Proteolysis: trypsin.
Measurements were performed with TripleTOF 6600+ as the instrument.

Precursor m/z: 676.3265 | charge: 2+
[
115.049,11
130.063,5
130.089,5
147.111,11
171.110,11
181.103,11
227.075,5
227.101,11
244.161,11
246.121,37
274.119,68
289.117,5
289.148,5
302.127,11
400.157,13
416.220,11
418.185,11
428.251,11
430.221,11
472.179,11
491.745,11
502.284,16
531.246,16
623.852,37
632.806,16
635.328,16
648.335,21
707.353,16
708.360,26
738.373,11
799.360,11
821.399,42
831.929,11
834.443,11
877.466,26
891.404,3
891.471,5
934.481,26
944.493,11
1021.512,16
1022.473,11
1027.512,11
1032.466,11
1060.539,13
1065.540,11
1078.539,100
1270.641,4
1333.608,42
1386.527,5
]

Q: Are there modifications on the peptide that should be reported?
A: No, nothing to report.

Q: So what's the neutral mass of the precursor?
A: Evaluating 2 × (m/z − 1.00728) gives 1350.638 Da.

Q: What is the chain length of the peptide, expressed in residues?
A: Number of residues: 13.

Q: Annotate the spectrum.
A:
mz,ion
147.111,y1 +K
244.161,y2 +P
707.353,y7
821.399,y8 +N
934.481,y9 +L
1021.512,y10 +S
1078.539,y11 +G
632.806,y12++ +W
274.119,b2 +SW
531.246,b5 +GSL
130.089,y1-NH3
428.251,y4-H2O
1060.539,y11-H2O
400.157,b4-H2O
246.121,a2

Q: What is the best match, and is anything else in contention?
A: {"SWGSLNSSSTTPK": "99%"}

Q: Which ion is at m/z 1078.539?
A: For m/z 1078.539, the assignment is y11: the last 11 residues (GSLNSSSTTPK), charge 1+.

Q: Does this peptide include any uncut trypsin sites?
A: No missed sites.

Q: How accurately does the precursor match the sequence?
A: The m/z should be 676.3281 in theory, so the error is -2.3 ppm.

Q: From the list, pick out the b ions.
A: b2 and b5.